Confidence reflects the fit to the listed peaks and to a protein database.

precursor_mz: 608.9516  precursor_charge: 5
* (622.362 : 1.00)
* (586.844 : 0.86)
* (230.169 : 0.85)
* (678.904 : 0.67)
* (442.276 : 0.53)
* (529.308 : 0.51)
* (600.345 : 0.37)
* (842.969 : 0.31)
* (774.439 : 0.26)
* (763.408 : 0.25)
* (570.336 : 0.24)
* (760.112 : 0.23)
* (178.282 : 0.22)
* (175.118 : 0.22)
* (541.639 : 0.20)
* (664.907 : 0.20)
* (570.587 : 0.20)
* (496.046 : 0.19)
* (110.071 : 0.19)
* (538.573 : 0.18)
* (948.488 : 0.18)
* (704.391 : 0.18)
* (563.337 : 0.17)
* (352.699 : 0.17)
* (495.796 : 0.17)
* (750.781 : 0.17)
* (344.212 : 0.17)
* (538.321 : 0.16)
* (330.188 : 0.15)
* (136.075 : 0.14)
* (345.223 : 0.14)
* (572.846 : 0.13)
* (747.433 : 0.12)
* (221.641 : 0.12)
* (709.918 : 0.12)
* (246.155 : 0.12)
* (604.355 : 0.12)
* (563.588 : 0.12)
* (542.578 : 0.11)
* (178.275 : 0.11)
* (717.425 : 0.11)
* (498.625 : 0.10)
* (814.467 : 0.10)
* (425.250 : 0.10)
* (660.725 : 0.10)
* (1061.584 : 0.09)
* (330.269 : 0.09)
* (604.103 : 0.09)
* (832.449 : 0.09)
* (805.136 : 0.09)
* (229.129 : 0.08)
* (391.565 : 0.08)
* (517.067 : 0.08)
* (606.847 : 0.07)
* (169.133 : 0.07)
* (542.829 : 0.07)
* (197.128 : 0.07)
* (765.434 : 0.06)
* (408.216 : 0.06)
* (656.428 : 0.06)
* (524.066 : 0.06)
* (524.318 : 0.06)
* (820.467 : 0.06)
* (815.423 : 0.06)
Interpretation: (+229.16)-NVNFQ(-17.03)K(+229.16)AIHEK(+229.16)LGQYASPVAR
How sure: 75%
Lower-ranked matches: other, probability 25%
Neutral mass: 3039.722 Da
Assignments:
imm. H	110.07
imm. Y	136.08
internal-PV-28	169.13
y1	175.12
internal-PV	197.13
y4^2	221.64
y2-17	229.13
cleaved tag	230.17
y2	246.16
b1	344.21
y3	345.22
y4-17	425.25
y4	442.28
b9^3	498.63
y5	529.31
b10^3	541.64
b6^2	586.84
y6	600.35
b7^2	622.36
internal-K(+229.16)LGQ	656.43
b11^3	660.73
b8^2	678.90
b4	704.39
y11^2	709.92
b13^3	717.43
b9^2	747.43
b14^3	760.11
y7	763.41
y12-18^2	765.43
y12^2	774.44
b15^3	814.47
b5	815.42
y13^2	842.97
y9	948.49

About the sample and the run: Species in the dataset: Canis lupus familiaris and Angiostrongylus vasorum. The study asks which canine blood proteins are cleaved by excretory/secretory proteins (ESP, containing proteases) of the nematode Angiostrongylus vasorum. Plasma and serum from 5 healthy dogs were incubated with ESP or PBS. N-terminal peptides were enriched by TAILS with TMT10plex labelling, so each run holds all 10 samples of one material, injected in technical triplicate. Sample details: material: serum; health: healthy; tmt channels: Angiostrongylus vasorum ESP-treated and PBS control, 5 dogs each; extract: post-polymer N-terminal peptides (TAILS). Digested with trypsin. Tandem mass spectra were obtained on Orbitrap Fusion Lumos by means of HCD fragmentation.